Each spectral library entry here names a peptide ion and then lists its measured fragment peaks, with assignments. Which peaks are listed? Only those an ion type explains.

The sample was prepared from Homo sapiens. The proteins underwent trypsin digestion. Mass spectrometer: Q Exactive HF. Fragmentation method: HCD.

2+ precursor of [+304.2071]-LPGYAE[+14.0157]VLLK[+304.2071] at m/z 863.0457
305.215/31% = cleaved tag
318.145/5% = internal-PGY
389.182/5% = internal-PGYA
390.304/42% = a1
418.299/100% = b1
451.320/34% = y1
532.241/8% = internal-PGYAE[+14.0157]
564.405/18% = y2
631.309/9% = internal-PGYAE[+14.0157]V
677.489/17% = y3
735.437/5% = b4
776.560/7% = y4
806.475/6% = b5
919.615/6% = y5
949.531/8% = b6
990.653/6% = y6
1048.600/9% = b7
1161.687/6% = b8
1307.792/27% = y9
Probability correct: 0.90